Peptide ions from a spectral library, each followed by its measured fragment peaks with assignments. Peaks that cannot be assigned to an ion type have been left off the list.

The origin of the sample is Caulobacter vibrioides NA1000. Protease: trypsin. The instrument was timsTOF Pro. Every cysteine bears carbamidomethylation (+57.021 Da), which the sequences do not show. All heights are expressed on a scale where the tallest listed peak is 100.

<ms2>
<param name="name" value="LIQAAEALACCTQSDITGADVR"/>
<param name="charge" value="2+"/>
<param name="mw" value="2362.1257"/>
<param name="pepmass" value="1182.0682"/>
<mz_array>385.206 389.212 460.256 517.272 618.321 626.351 697.392 731.398 810.467 881.510 933.468 1041.536 1322.603 1553.650 2363.134</mz_array>
<intensity_array>6 8 10 16 40 16 15 3 22 9 7 3 3 8 100</intensity_array>
<assignment>"int AEAL" "y3" "y4" "y5" "y6" "b6" "b7" "y7" "b8" "b9" "y9" "b10" "y12" "y14" "p"</assignment>
</ms2>
Conf.: near certain, 99%

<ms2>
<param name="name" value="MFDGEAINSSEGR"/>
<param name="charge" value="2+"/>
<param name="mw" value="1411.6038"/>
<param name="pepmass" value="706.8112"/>
<mz_array>251.120 279.117 302.098 394.143 448.214 535.247 552.210 580.204 649.292 651.245 762.375 833.412 962.455 1019.475 1134.503 1264.554 1281.572 1412.614</mz_array>
<intensity_array>24 10 12 19 20 26 8 14 100 19 47 69 15 30 54 17 12 25</intensity_array>
<assignment>"a2" "b2" "int DGE" "b3" "y4" "y5" "a5" "b5" "y6" "b6" "y7" "y8" "y9" "y10" "y11" "y12-17" "y12" "p"</assignment>
</ms2>
Conf.: near certain, 99%

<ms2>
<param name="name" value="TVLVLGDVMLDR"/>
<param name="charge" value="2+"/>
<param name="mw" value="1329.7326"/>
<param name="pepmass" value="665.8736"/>
<mz_array>201.121 290.141 296.195 314.206 385.281 386.208 395.267 403.228 413.277 459.735 498.361 526.360 534.270 565.817 633.338 748.361 805.387 918.471 1017.537 1130.629</mz_array>
<intensity_array>3 1 4 44 5 4 4 7 10 3 1 5 9 2 22 5 100 82 15 22</intensity_array>
<assignment>"b2" "y2" "b3-18" "b3" "a4" "y3-17" "b4-18" "y3" "b4" "y8^2" "a5" "b5" "y4" "y10^2" "y5" "y6" "y7" "y8" "y9" "y10"</assignment>
</ms2>
Conf.: near certain, 99%

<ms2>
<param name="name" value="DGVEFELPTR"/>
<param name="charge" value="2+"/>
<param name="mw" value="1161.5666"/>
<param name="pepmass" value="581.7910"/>
<mz_array>244.128 249.124 259.142 272.123 277.117 356.195 373.172 373.220 383.156 401.165 486.302 520.242 530.227 548.236 572.788 597.334 615.345 659.271 677.279 762.416 873.451 891.457</mz_array>
<intensity_array>5 3 2 10 4 8 6 49 5 13 42 4 3 3 5 4 59 3 5 100 16 83</intensity_array>
<assignment>"a3" "int EF-28" "y2-17" "b3" "int EF" "y3-17" "a4" "y3" "b4-18" "b4" "y4" "a5" "b5-18" "b5" "p-18^2" "y5-18" "y5" "b6-18" "b6" "y6" "y7-18" "y7"</assignment>
</ms2>
Conf.: near certain, 99%